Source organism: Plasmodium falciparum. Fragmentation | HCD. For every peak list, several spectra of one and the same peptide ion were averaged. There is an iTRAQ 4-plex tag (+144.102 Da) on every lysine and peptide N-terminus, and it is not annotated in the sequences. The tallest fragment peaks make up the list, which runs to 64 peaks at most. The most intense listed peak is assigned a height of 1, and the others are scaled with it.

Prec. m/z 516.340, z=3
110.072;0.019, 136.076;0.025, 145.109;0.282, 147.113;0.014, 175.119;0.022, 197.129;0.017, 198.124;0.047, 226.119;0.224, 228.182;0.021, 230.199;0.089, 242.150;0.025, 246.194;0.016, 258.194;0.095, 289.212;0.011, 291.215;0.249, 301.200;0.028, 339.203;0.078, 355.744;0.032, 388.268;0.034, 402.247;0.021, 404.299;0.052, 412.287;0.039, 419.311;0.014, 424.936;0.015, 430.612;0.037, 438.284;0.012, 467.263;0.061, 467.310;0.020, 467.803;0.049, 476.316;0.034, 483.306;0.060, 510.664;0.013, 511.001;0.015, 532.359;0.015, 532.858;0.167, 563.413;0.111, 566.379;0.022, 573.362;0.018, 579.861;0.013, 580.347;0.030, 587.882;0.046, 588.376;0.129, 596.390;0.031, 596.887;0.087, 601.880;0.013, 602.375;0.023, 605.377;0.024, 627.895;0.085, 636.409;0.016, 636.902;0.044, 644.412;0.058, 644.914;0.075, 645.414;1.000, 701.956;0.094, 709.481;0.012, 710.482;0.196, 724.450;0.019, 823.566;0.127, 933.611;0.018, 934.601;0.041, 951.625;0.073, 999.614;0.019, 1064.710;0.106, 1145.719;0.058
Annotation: 291.22 = y(1) +K, 563.41 = y(2) +K, 710.48 = y(3) +F, 355.74 = y(3)(2+), 823.57 = y(4) +I, 412.29 = y(4)(2+), 951.63 = y(5) +Q, 476.32 = y(5)(2+), 1064.71 = y(6) +L, 532.86 = y(6)(2+), 596.89 = y(7)(2+) +Q, 645.41 = y(8)(2+) +P, 430.61 = y(8)(3+), 258.19 = b(1) +I, 483.31 = b(3) +PQ, 596.39 = b(4) +L, 724.45 = b(5) +Q, 934.60 = y(5)-NH3, 467.80 = y(5)-NH3(2+), 588.38 = y(7)-NH3(2+), 636.90 = y(8)-NH3(2+), 230.20 = a(1), 510.66 = precursor-NH3(3+), 198.12 = internal PQ-CO, 226.12 = internal PQ, 242.15 = internal QL, 339.20 = internal PQL, 467.26 = internal PQLQ, 580.35 = internal PQLQI, 145.11 = tag ion, 511.00 = precursor-NH3(3+) iso1
Likeliest peptide: IPQLQIFKK
ID confidence: 0.99
Modified residues: only the fixed ones | Elemental formula: C66[13C]9H127N16[15N]3O15 | Calculated mass: 1545.9972 Da | Intensity explained: 79% | Order not fixed by the main ion series: none